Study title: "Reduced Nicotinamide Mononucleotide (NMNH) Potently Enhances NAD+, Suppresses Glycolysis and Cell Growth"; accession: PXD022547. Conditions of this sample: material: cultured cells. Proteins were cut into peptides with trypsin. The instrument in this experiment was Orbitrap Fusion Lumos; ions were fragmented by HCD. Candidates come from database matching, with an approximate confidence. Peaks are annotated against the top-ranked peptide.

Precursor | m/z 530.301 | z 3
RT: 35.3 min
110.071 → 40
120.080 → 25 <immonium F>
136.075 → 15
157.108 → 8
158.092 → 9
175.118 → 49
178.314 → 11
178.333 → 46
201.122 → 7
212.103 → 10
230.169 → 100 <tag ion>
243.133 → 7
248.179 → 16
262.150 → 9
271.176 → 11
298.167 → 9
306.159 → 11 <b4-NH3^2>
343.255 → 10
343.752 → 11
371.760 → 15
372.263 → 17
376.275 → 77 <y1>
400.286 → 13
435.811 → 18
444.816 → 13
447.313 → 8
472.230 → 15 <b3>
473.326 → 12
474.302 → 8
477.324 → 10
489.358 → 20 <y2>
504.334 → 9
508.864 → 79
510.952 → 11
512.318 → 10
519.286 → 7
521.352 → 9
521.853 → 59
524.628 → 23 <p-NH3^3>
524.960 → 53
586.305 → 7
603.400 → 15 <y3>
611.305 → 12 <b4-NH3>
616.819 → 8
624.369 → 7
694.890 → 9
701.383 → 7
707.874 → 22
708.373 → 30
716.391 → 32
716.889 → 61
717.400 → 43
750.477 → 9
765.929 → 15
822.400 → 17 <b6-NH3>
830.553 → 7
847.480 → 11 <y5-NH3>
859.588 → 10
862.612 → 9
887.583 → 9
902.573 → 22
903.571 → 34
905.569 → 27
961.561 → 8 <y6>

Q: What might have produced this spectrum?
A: RWERPNFNIK[TMT6plex]
Confidence: very high

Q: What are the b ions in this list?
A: b3.

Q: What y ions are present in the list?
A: y1, y2, y3 and y6.

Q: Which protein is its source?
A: Large ribosomal subunit protein bL19m (MRPL19, P49406), residues 232 to 241.